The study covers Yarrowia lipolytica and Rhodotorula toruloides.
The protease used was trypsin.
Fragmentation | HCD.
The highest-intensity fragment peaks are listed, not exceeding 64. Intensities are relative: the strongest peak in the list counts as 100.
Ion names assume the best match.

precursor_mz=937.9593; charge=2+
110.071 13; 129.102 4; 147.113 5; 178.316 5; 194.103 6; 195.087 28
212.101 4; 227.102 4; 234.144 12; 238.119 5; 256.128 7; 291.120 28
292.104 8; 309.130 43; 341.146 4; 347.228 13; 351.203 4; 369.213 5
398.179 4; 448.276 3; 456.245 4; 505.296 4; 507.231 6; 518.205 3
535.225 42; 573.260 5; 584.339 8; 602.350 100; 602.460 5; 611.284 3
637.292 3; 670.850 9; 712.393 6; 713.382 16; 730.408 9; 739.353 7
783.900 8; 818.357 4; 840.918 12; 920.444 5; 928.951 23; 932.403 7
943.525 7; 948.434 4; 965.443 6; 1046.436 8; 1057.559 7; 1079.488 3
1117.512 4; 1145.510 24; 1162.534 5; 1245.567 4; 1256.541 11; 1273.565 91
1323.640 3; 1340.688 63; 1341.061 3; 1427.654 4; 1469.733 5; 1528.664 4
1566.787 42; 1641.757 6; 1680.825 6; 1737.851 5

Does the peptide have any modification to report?
No, there is none to report.

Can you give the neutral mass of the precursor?
A neutral mass of 1873.904 Da follows from (m/z − 1.00728) × 2.

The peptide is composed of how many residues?
17 residues in total.

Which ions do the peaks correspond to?
  602.350 y(6)
  1273.565 b(11)
  1340.688 y(12)
  309.130 b(3)
  1566.787 y(14)
  535.225 b(5)
  195.087 b(2)
  291.120 b(3)-H2O
  1145.510 b(10)
  928.951 p-H2O^2
  713.382 y(7)-NH3
  347.228 y(3)
  110.071 imm H
  234.144 y(2)
  840.918 y(15)^2
  1256.541 b(11)-NH3
  670.850 y(12)^2
  730.408 y(7)
  783.900 y(14)^2
  584.339 y(6)-H2O
  1046.436 b(9)
  292.104 b(3)-NH3
  256.128 internal-PGT
  932.403 b(8)
  1057.559 y(10)
  943.525 y(9)
  739.353 internal-PWNNVQ
  507.231 a(5)
  1680.825 y(15)
  712.393 y(7)-H2O
  1737.851 y(16)
  573.260 b(10)^2
  1469.733 y(13)
  238.119 internal-PGT-H2O
  369.213 internal-PGTL
  147.113 y(1)
  818.357 b(7)
  398.179 internal-PWN
  1117.512 a(10)
  341.146 internal-NPE
  505.296 y(5)
  456.245 internal-PGTLS
  1245.567 a(11)
  212.101 internal-NP
  129.102 y(1)-H2O
  1427.654 b(13)
  227.102 internal-PE
  448.276 y(4)
  637.292 b(11)^2

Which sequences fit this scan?
1. HGNPEPWNNVQPGTLSK (0.99)

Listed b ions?
b2, b3, b5, b7, b8, b9, b10, b11 and b13.

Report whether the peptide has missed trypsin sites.
None present.

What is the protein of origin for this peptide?
NADH dehydrogenase [ubiquinone] 1 alpha subcomplex subunit 4 (Rt10032_c01g0047, A0A511K6Q5, Rhodotorula toruloides), residues 74 to 90 (not unique: other genes encoding it, 2).

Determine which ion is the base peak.
m/z 602.350, ion y(6), the last 6 residues (PGTLSK), charge 1+.